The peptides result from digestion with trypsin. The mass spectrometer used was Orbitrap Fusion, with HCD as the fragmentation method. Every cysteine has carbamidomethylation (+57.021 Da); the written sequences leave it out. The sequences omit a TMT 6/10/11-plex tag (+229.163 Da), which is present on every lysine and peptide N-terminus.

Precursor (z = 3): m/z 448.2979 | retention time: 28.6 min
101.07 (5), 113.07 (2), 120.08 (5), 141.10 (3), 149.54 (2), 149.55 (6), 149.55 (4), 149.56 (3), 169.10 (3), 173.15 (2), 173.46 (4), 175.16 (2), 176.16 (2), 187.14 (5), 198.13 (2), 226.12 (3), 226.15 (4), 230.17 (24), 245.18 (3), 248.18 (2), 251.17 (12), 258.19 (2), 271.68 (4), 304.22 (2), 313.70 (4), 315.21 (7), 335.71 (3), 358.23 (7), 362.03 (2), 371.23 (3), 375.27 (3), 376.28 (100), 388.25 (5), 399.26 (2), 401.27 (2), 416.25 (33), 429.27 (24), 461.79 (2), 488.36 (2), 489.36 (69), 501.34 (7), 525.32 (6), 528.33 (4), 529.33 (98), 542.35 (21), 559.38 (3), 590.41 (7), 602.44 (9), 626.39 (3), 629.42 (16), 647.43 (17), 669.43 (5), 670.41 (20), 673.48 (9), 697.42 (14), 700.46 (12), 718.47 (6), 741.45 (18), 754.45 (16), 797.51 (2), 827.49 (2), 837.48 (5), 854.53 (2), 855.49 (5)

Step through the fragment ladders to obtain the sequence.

Taking the precursor at m/z 448.2979 with its charge of 3+, we get a neutral mass of 1341.872 Da.

y series read C-terminus first; origin at water plus a proton (19.018):
y1 376.28: +357.26 = K(+229.16)
y2 489.36: +113.08 = L/I
y3 602.44: +113.08 = L/I
y4 673.48: +71.04 = A
Delta mass, final y ion to intact peptide (MH+): 669.40 = a gap, not read here

b series, N-terminal end first, starting from the mass of a proton (1.007):
b1 358.23: +357.22 = Q with the terminal +229.16
b2 429.27: +71.04 = A
b3 542.35: +113.08 = L/I
b4 670.41: +128.06 = Q
b5 741.45: +71.04 = A
b6 854.53: +113.08 = L/I
Remaining mass between the last b ion and MH+ - H2O: 470.34 = possibly K(+229.16) + L/I (order not shown)

Result: QALQALLK, 1341.875 Da (calculated). The steps do not tell L from I, so the letters chosen there are not shown by the ladders.

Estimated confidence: 99%
Assigned peaks:
immonium Q	101.07
intact tag	230.17
y2 2+	245.18
b1	358.23
y1	376.28
y5 2+	401.27
b2	429.27
y2	489.36
b3-NH3	525.32
b3	542.35
y3	602.44
b4	670.41
y4	673.48
b5	741.45
b6	854.53